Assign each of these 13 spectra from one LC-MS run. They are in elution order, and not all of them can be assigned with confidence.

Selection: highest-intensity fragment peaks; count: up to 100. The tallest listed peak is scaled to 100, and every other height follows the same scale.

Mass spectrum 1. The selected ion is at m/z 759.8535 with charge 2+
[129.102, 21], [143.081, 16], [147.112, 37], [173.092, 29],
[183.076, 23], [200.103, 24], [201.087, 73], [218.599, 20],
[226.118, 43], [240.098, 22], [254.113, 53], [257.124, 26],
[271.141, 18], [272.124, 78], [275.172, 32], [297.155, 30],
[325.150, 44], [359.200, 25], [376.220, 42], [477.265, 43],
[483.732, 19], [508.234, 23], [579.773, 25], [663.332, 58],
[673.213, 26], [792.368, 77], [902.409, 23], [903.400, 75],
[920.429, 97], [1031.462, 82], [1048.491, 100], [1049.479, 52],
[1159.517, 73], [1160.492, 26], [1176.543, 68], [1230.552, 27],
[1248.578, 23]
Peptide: EAAAQQQES[+27.9949]ATTQK
Certainty: 85%
Modifications: formylation on S9
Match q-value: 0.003
What each peak is:
| m/z | ion |
|---|---|
| 129.10 | y1-H2O |
| 143.08 | int AA |
| 147.11 | y1 |
| 173.09 | a2 |
| 183.08 | b2-H2O |
| 200.10 | int AQ |
| 201.09 | b2 |
| 254.11 | b3-H2O |
| 257.12 | int QQ |
| 271.14 | int AAQ |
| 272.12 | b3 |
| 275.17 | y2 |
| 325.15 | b4-H2O |
| 376.22 | y3 |
| 477.27 | y4 |
| 579.77 | y10-H2O^2 |
| 663.33 | y6 |
| 792.37 | y7 |
| 902.41 | y8-H2O |
| 903.40 | y8-NH3 |
| 920.43 | y8 |
| 1031.46 | y9-NH3 |
| 1048.49 | y9 |
| 1159.52 | y10-NH3 |
| 1176.54 | y10 |
| 1230.55 | y11-NH3 |

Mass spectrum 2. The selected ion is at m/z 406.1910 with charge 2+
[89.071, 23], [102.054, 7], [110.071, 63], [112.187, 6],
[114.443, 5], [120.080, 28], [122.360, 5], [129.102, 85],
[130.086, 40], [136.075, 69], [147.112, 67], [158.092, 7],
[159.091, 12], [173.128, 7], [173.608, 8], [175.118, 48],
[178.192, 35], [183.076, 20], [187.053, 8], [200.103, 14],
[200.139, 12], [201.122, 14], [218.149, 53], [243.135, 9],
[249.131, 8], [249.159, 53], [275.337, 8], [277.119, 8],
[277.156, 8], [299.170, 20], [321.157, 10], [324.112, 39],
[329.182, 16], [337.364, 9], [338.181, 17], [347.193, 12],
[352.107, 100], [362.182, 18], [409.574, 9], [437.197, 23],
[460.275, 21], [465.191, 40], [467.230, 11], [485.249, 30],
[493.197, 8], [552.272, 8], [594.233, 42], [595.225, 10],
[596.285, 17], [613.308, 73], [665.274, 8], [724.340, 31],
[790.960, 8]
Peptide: C[+39.9949]AHIEAK
Certainty: 75%
What each peak is:
| m/z | ion |
|---|---|
| 102.05 | immonium E |
| 110.07 | immonium H |
| 129.10 | y1-H2O |
| 130.09 | y1-NH3 |
| 147.11 | y1 |
| 187.05 | a2 |
| 200.14 | y2-H2O |
| 201.12 | y2-NH3 |
| 218.15 | y2 |
| 243.14 | int IE |
| 299.17 | y5^2 |
| 324.11 | a3 |
| 329.18 | y3-H2O |
| 347.19 | y3 |
| 352.11 | b3 |
| 437.20 | a4 |
| 460.28 | y4 |
| 465.19 | b4 |
| 594.23 | b5 |
| 665.27 | b6 |

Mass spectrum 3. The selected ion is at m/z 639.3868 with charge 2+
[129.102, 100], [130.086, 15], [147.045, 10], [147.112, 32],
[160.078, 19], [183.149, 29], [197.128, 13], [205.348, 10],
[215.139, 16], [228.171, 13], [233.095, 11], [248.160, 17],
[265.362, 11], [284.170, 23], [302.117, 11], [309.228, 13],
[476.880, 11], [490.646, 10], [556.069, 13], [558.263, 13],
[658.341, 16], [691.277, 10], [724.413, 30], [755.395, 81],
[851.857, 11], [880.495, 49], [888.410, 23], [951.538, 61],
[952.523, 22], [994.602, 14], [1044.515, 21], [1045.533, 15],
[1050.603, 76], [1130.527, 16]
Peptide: KVVAGVANALAHK
Certainty: 99%
Modifications: none
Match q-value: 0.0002
What each peak is:
| m/z | ion |
|---|---|
| 129.10 | y1-H2O |
| 130.09 | y1-NH3 |
| 147.11 | y1 |
| 228.17 | b2 |
| 284.17 | y2 |
| 309.23 | b3-H2O |
| 724.41 | y7 |
| 880.50 | y9 |
| 951.54 | y10 |
| 994.60 | b11 |
| 1050.60 | y11 |

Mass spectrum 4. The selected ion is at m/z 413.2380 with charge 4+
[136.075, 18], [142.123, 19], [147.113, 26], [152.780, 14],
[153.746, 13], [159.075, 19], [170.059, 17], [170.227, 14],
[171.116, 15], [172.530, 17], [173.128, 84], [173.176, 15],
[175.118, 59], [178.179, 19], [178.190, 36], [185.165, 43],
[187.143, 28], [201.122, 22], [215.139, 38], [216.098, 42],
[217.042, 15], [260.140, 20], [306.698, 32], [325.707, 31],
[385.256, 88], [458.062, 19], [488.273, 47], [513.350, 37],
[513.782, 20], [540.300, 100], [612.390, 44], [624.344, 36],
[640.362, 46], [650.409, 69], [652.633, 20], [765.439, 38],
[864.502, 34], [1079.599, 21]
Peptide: LTGVSISQVN[+0.9840]HKPLR
Certainty: 99%
Modifications: deamidation on N10
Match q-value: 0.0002
What each peak is:
| m/z | ion |
|---|---|
| 159.08 | int TG |
| 173.13 | int SI-CO |
| 175.12 | y1 |
| 187.14 | a2 |
| 201.12 | int SI |
| 215.14 | b2 |
| 216.10 | int SQ |
| 325.71 | y5^2 |
| 385.26 | y3 |
| 488.27 | y8-NH3^2 |
| 513.35 | y4 |
| 540.30 | y9^2 |
| 624.34 | b12-H2O^2 |
| 640.36 | y11^2 |
| 650.41 | y5 |
| 765.44 | y6 |
| 864.50 | y7 |
| 1079.60 | y9 |

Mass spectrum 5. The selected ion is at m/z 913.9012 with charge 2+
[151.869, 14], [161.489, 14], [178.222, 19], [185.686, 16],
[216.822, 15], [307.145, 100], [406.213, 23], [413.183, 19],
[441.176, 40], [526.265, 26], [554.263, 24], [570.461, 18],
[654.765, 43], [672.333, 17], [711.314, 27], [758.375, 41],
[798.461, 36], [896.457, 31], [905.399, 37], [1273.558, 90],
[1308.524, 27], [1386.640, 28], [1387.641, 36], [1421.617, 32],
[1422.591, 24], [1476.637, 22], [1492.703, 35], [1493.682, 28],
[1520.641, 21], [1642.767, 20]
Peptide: SSEHINEGETAMLVC[+57.0215]K plus a sodium ion in place of a proton (+21.982 Da), site not determined
Certainty: 40%
What each peak is:
| m/z | ion |
|---|---|
| 307.15 | y2 |
| 406.21 | y3 |
| 413.18 | a4 |
| 441.18 | b4 |
| 526.27 | a5 |
| 554.26 | b5 |
| 654.77 | b12^2 |
| 711.31 | b13^2 |
| 905.40 | precursor-NH3^2 |
| 1273.56 | y11 |
| 1308.52 | b12 |
| 1386.64 | y12 |
| 1387.64 | y12 13C |
| 1421.62 | b13 |
| 1520.64 | b14 |

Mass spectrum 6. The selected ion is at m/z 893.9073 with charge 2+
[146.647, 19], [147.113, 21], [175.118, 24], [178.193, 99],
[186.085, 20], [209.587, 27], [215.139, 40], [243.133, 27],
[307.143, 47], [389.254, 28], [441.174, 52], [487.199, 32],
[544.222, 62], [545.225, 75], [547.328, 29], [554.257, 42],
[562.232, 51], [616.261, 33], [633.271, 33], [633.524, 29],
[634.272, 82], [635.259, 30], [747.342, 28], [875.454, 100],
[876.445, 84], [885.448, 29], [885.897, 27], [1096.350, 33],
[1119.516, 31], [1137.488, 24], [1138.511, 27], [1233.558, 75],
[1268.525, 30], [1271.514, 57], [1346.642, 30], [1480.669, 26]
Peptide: SSEHINEGET[-18.0106]AMLVC[+57.0215]K
Certainty: 20%
Lower-ranked matches: SSEHINE[-18.0106]GETAMLVC[+57.0215]K, probability 10%; SSEHINEGE[-18.0106]TAMLVC[+57.0215]K, probability 10%
What each peak is for the leading candidate:
| m/z | ion |
|---|---|
| 147.11 | y1 |
| 307.14 | y2 |
| 441.17 | b4 |
| 554.26 | b5 |
| 1119.52 | y10 |
| 1137.49 | b11 |
| 1233.56 | y11 |
| 1268.53 | b12 |
| 1346.64 | y12 |
| 1480.67 | b14 |

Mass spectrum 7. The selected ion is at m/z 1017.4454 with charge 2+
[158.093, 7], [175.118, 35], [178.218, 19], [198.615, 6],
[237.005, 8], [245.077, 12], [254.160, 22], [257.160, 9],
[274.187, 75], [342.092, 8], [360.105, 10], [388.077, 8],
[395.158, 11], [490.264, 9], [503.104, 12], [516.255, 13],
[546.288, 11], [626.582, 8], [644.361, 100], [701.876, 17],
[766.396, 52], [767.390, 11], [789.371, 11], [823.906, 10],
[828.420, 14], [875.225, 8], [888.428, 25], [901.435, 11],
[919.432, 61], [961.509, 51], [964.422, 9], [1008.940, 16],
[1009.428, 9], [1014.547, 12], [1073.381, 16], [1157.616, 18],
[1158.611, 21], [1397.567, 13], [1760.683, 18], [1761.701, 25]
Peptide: C[+39.9949]DEDEDIGRPQVFSEVR
Certainty: 75%
What each peak is:
| m/z | ion |
|---|---|
| 158.09 | y1-NH3 |
| 175.12 | y1 |
| 245.08 | int DE |
| 254.16 | int RP |
| 257.16 | y2-NH3 |
| 274.19 | y2 |
| 342.09 | int DED-H2O |
| 360.11 | int DED |
| 388.08 | b3 |
| 490.26 | y4 |
| 503.10 | b4 |
| 644.36 | y11^2 |
| 701.88 | y12^2 |
| 766.40 | y13^2 |
| 823.91 | y14^2 |
| 888.43 | y15^2 |
| 961.51 | y8 |
| 1008.94 | precursor-NH3^2 |
| 1073.38 | b9 |
| 1157.62 | y10-NH3 |
| 1158.61 | y10-NH3 13C |
| 1397.57 | b12 |
| 1760.68 | b15 |
| 1761.70 | b15 13C |

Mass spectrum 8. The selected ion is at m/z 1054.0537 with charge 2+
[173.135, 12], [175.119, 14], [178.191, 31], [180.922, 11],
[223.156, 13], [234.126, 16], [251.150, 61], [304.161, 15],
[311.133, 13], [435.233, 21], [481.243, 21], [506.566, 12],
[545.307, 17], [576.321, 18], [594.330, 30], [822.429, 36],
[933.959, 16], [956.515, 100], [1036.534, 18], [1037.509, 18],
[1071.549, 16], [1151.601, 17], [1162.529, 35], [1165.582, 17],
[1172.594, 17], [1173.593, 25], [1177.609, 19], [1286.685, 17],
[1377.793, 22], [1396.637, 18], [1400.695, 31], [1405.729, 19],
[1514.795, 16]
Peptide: LHT[+27.9949]TLLDITDPQSVQQAAK
Certainty: 45%
Lower-ranked matches: LHTT[+27.9949]LLDITDPQSVQQAAK, probability 45%
What each peak is for the leading candidate:
| m/z | ion |
|---|---|
| 223.16 | a2 |
| 251.15 | b2 |
| 481.24 | b4 |
| 545.31 | y5 |
| 576.32 | b5-H2O |
| 594.33 | b5 |
| 822.43 | b7 |
| 956.52 | y9 |
| 1071.55 | y10 |
| 1151.60 | b10 |
| 1172.59 | y11 |
| 1400.70 | y13 |

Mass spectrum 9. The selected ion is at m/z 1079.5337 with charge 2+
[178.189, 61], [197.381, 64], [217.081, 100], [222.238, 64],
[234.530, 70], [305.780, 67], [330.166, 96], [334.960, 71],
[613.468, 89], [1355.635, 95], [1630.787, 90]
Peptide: SEIVVQFPC[+57.0215]SDRFKPSYV
Certainty: 60%
What each peak is:
| m/z | ion |
|---|---|
| 217.08 | b2 |
| 330.17 | b3 |
| 1355.64 | y11 |
| 1630.79 | y13 |

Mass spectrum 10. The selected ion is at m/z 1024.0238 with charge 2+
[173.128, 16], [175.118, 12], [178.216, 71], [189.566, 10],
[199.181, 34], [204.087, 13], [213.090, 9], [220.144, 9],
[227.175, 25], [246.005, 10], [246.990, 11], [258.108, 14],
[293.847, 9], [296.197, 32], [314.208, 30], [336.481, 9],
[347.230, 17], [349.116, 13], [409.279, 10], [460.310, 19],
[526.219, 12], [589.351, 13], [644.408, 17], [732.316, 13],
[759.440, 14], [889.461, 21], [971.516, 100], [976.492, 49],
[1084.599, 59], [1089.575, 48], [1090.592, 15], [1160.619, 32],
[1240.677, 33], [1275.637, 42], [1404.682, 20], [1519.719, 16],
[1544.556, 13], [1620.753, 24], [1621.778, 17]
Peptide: LISLTDEN[+0.9840]ALSGNEELTVK
Certainty: 99%
Modifications: deamidation on N8
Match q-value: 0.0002
What each peak is:
| m/z | ion |
|---|---|
| 199.18 | a2 |
| 227.18 | b2 |
| 296.20 | b3-H2O |
| 314.21 | b3 |
| 347.23 | y3 |
| 409.28 | b4-H2O |
| 460.31 | y4 |
| 589.35 | y5 |
| 889.46 | y8 |
| 976.49 | y9 |
| 1089.58 | y10 |
| 1160.62 | y11 |
| 1275.64 | y12 |
| 1404.68 | y13 |
| 1519.72 | y14 |
| 1620.75 | y15 |

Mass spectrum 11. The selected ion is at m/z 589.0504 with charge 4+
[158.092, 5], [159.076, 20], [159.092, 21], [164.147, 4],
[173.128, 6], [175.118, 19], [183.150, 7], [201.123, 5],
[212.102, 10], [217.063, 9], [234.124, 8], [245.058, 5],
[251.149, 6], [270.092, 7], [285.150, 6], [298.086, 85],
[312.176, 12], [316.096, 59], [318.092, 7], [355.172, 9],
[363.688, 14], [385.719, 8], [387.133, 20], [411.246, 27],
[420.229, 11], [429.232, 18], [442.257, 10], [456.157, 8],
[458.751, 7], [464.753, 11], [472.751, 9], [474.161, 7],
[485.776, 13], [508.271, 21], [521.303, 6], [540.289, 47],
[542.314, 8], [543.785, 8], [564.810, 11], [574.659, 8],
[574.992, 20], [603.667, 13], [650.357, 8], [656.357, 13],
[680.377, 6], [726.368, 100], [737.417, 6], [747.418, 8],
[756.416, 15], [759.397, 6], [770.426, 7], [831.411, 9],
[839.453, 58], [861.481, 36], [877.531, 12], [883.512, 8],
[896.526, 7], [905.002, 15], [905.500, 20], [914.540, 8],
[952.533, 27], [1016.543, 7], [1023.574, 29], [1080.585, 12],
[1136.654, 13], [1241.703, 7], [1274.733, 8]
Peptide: C[+39.9949]TAASASPLHTHLALLWEVHR
Certainty: 75%
What each peak is:
| m/z | ion |
|---|---|
| 158.09 | y1-NH3 |
| 159.08 | int AS |
| 159.09 | immonium W |
| 175.12 | y1 |
| 217.06 | a2 |
| 245.06 | b2 |
| 251.15 | int LH |
| 298.09 | b3-H2O |
| 312.18 | y2 |
| 316.10 | b3 |
| 355.17 | y5-NH3^2 |
| 363.69 | y5^2 |
| 387.13 | b4 |
| 411.25 | y3 |
| 420.23 | y6^2 |
| 456.16 | b5-H2O |
| 474.16 | b5 |
| 540.29 | y4 |
| 542.31 | y13^3 |
| 574.66 | y14^3 |
| 603.67 | y15^3 |
| 656.36 | y17^3 |
| 726.37 | y5 |
| 747.42 | y12-H2O^2 |
| 756.42 | y12^2 |
| 839.45 | y6 |
| 861.48 | y14^2 |
| 905.00 | y15^2 |
| 905.50 | y15^2 13C |
| 952.53 | y7 |
| 1023.57 | y8 |
| 1136.65 | y9 |

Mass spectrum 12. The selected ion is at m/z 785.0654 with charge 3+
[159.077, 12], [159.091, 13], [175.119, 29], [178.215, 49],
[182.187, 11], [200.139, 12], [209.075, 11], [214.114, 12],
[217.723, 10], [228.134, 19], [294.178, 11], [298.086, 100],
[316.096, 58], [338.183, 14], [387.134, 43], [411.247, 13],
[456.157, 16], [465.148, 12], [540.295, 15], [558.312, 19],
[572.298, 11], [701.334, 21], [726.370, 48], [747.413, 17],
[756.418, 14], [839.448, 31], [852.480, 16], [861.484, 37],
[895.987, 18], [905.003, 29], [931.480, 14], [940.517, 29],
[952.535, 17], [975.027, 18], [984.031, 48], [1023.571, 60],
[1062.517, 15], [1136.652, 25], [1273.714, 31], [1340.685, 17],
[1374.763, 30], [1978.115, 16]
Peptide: C[+39.9949]TAASASPLHTHLALLWEVHR
Certainty: 70%
What each peak is:
| m/z | ion |
|---|---|
| 159.08 | int AS |
| 159.09 | immonium W |
| 175.12 | y1 |
| 298.09 | b3-H2O |
| 316.10 | b3 |
| 387.13 | b4 |
| 411.25 | y3 |
| 456.16 | b5-H2O |
| 540.30 | y4 |
| 701.33 | b14^2 |
| 726.37 | y5 |
| 747.41 | y12-H2O^2 |
| 756.42 | y12^2 |
| 839.45 | y6 |
| 852.48 | y14-H2O^2 |
| 861.48 | y14^2 |
| 895.99 | y15-H2O^2 |
| 905.00 | y15^2 |
| 940.52 | y16^2 |
| 952.54 | y7 |
| 975.03 | y17-H2O^2 |
| 984.03 | y17^2 |
| 1023.57 | y8 |
| 1136.65 | y9 |
| 1273.71 | y10 |
| 1374.76 | y11 |

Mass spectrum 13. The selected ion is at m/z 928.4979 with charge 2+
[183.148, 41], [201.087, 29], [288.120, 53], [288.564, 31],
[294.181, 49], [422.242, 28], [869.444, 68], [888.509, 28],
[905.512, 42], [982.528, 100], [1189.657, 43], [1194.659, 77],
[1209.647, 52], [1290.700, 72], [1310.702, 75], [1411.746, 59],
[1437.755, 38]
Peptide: FSPLTTNLIN[-17.0265]LLAENGR
Certainty: 20%
Lower-ranked matches: FSPLTTNLINLLAEN[-17.0265]GR, probability 20%
What each peak is for the leading candidate:
| m/z | ion |
|---|---|
| 869.44 | y8 |
| 982.53 | y9 |
| 1209.65 | y11 |
| 1310.70 | y12 |
| 1411.75 | y13 |

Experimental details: The origin of the sample is Homo sapiens. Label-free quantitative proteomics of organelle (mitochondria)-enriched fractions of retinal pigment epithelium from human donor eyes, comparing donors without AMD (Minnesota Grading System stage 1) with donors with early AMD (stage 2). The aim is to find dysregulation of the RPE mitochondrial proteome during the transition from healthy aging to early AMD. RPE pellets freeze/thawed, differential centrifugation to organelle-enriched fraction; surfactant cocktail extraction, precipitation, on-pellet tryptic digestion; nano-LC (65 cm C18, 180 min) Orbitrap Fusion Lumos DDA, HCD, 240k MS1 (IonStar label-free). The peptides come from proteins digested with trypsin. Acquired on Orbitrap Fusion Lumos.